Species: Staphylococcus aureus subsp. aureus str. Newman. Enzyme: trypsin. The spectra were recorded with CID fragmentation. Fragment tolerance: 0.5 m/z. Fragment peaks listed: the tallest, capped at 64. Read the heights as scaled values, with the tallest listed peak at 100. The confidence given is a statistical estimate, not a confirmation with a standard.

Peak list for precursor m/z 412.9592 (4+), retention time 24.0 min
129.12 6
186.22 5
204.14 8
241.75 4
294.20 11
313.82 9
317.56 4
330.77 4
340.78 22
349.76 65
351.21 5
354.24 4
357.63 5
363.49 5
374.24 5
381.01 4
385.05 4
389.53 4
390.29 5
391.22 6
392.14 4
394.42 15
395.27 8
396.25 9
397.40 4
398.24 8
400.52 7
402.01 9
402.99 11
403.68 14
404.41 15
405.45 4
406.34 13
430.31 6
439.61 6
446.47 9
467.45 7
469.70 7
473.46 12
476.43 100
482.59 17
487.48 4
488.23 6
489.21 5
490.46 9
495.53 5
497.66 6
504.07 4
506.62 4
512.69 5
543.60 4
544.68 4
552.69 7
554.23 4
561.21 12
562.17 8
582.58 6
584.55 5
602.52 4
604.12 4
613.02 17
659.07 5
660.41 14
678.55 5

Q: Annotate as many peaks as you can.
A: 204.14 -> y2+ +GK, 446.47 -> y4+ +IE, 561.21 -> y5+ +D, 660.41 -> y6+ +V, 476.43 -> y8++ +YK, 613.02 -> y11++ +GTD, 294.20 -> b2+ +RH, 349.76 -> b6++, 402.01 -> b10+++

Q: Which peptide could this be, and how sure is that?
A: RHMGTDYKVDIEGK - confident, 99%

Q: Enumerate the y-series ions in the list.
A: y2, y4, y5, y6, y8 and y11.

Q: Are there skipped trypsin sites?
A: The number of missed sites is 2: after R1 and K8.